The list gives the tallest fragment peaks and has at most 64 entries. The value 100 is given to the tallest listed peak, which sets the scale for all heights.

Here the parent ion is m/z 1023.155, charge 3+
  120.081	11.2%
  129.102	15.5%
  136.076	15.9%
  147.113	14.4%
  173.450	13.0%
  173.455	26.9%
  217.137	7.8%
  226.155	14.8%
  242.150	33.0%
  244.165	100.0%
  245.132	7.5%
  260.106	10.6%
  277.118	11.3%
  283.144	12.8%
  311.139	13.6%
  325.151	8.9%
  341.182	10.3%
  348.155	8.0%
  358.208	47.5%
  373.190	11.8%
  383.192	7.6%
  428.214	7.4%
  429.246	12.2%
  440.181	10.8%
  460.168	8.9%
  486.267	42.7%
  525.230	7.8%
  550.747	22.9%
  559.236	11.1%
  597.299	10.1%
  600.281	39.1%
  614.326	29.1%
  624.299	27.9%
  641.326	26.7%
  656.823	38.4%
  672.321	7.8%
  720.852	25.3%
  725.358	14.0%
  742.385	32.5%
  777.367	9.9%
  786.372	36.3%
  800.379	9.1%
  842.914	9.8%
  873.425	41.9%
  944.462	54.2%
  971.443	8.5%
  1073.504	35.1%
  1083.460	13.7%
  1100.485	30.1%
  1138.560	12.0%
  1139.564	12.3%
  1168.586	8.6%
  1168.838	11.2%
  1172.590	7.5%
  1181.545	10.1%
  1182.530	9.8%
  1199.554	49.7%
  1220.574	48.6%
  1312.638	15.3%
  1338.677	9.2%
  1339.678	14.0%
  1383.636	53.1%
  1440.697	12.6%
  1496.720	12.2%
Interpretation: QEGINVSDQEVLQMIYFEAMQQGANPK (almost certain, 99%)
Modifications: none | Molecular formula: C132H207N35O45S2 | Cleavages seen: 20 of 26 | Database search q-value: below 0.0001 | Species: Sulfurospirillum multivorans | Residues the ladder does not order: Q1-I4, N5-V6, S7-Q9
Fragment assignments: 147.113 [y1]; 244.165 [y2]; 358.208 [y3]; 429.246 [y4]; 486.267 [y5]; 614.326 [y6]; 742.385 [y7]; 873.425 [y8]; 944.462 [y9]; 1073.504 [y10]; 1220.574 [y11]; 1383.636 [y12]; 1496.720 [y13]; 428.214 [b4]; 641.326 [b6]; 971.443 [b9]; 1100.485 [b10]; 1199.554 [b11]; 1312.638 [b12]; 1440.697 [b13]; 129.102 [y1-H2O]; 226.155 [y2-H2O]; 341.182 [y3-NH3]; 597.299 [y6-NH3]; 725.358 [y7-NH3]; 525.230 [b5-NH3]; 624.299 [b6-NH3]; 1083.460 [b10-NH3]; 1181.545 [b11-H2O]; 1182.530 [b11-NH3]; 217.137 [int MI-CO]; 242.150 [int LQ]; 245.132 [int MI]; 260.106 [int QM]; 277.118 [int FE]; 283.144 [int YF-CO]; 311.139 [int YF]; 348.155 [int FEA]; 373.190 [int LQM]; 440.181 [int YFE]; 460.168 [int SDQE]; 120.081 [immonium F]; 136.076 [immonium Y]

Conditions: Organisms in this study: Sulfurospirillum multivorans and Sulfurospirillum cavolei NBRC 109482. Sample conditions: material: cells; extract: crude extract, short SDS gel cleanup. Cleavage enzyme: trypsin. Fragmentation was carried out by HCD, with Orbitrap Fusion as the instrument.